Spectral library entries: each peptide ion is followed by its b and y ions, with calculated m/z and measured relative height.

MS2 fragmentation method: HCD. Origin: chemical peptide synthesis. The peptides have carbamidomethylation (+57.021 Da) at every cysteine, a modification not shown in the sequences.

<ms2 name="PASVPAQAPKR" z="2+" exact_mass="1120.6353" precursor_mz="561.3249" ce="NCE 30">
<moz>767.452 256.129 953.553 355.198 169.097 384.230 1024.590 866.521 175.119 670.399 400.267 433.764 471.304 477.280 512.799 599.362</moz>
<relInt>100 23 15 14 13 12 5 4 3 3 2 2 2 2 2 2</relInt>
<ion>"y7" "b3" "y9" "b4" "b2" "y7 2+" "y10" "y8" "y1" "y6" "y3" "y8 2+" "y4" "y9 2+" "y10 2+" "y5"</ion>
</ms2>

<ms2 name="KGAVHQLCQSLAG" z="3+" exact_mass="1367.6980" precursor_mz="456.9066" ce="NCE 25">
<moz>555.280 611.822 147.076 511.764 447.734 647.340 734.431 493.288 311.177 356.229 894.461</moz>
<relInt>100 45 34 22 6 5 3 2 1 1 1</relInt>
<ion>"b10 2+" "b11 2+" "y2" "b9 2+" "b8 2+" "b12 2+" "b7" "b5" "b6 2+" "b4" "b8"</ion>
</ms2>

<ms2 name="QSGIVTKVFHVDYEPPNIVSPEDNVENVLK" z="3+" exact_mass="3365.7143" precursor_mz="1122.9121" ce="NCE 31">
<moz>882.462 1243.616 1156.584 1342.685 1603.812 260.197 473.308 602.351 815.462 386.203 273.119 147.113 216.098 802.409 485.272 1569.812 1666.865 1763.917 578.796 930.489 960.551 656.356 813.483 850.936 359.265 956.484 1062.560 714.414 833.936 1013.026 1059.532 1196.679 1311.706 1441.732 586.320 701.419 1474.769 1504.735</moz>
<relInt>100 49 42 25 19 18 15 15 15 14 12 11 10 9 8 8 8 8 7 7 7 6 6 6 5 5 5 4 4 4 4 4 4 4 3 3 3 3</relInt>
<ion>"y16 2+" "y11" "y10" "y12" "b14" "y2" "y4" "y5" "y7" "b4" "b3" "y1" "b2" "b14 2+" "b5" "y14" "y15" "y16" "y10 2+" "y8" "b9" "b12 2+" "b8" "b15 2+" "y3" "b17 2+" "b19 2+" "b7" "y15 2+" "b18 2+" "y9" "b11" "b12" "y25 2+" "b6" "y6" "b13" "b27 2+"</ion>
</ms2>

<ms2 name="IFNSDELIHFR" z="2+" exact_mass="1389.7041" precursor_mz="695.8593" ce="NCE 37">
<moz>1130.559 459.246 1016.516 814.457 685.414 572.330 929.484 261.160 322.187 1277.627 175.119 375.203 508.762 565.783 706.304</moz>
<relInt>100 72 62 60 41 37 36 30 30 28 24 6 6 4 3</relInt>
<ion>"y9" "y3" "y8" "y6" "y5" "y4" "y7" "b2" "y2" "y10" "y1" "b3" "y8 2+" "y9 2+" "b6"</ion>
</ms2>

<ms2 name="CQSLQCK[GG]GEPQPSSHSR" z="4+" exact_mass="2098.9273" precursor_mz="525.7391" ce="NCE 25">
<moz>670.327 448.223 335.667 541.255 603.255 289.096 604.620 486.242 617.271 495.228 742.339 662.324 489.213 573.274 715.811 651.782 376.129 441.885 510.223 537.915 895.438 1205.504 399.210 512.744 777.302 798.385 299.151 575.609 647.306 806.368</moz>
<relInt>100 47 40 28 23 17 17 14 14 13 13 11 10 10 9 8 6 6 6 5 5 5 4 4 4 4 3 2 2 2</relInt>
<ion>"y6" "y8 2+" "y6 2+" "y10 2+" "b9 2+" "b2" "y15 3+" "y4" "b5" "y12 3+" "y12 2+" "y11 2+" "b4" "y5" "b11 2+" "b10 2+" "b3" "y11 3+" "b7 2+" "y13 3+" "y8" "b9" "y3" "y9 2+" "b6" "y7" "y8 3+" "y14 3+" "y16 3+" "y13 2+"</ion>
</ms2>